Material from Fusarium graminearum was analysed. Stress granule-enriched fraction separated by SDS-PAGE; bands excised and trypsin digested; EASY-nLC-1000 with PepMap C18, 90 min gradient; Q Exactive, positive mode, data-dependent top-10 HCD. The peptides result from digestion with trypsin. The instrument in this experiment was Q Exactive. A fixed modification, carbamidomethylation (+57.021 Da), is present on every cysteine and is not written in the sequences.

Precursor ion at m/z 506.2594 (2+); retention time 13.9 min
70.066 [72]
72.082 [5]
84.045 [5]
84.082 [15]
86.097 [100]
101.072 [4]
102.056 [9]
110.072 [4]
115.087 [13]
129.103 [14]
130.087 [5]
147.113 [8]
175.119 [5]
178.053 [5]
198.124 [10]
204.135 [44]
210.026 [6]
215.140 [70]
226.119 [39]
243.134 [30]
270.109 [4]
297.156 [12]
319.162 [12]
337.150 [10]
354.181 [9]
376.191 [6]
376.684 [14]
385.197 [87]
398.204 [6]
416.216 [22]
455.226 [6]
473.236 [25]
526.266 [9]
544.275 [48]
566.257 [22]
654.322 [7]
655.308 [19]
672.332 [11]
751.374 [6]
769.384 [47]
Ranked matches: {"IEPQAGPN(deam)GK": "confident, 99%"}
Error: +1.0 ppm; Explained intensity: 90%; Bonds covered: 8 of 9; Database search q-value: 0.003; Species: Gibberella zeae; Precursor neutral mass: 1010.504 Da; Stretches of unproven order: I1-E2
Fragment ions: 147.113: y1; 204.135: y2; 319.162: y3; 416.216: y4; 473.236: y5; 544.275: y6; 672.332: y7; 769.384: y8; 385.197: y8^2; 243.134: b2; 129.103: y1-H2O; 130.087: y1-NH3; 398.204: y4-H2O; 655.308: y7-NH3; 376.684: y8-NH3^2; 215.140: a2; 198.124: internal PQ-CO; 226.119: internal PQ; 270.109: internal GPN(deam); 297.156: internal PQA; 354.181: internal PQAG; 566.257: internal PQAGPN(deam); 70.066: immonium P; 84.045: immonium E-H2O; 84.082: immonium K-NH3; 86.097: immonium L/I; 101.072: immonium Q; 102.056: immonium E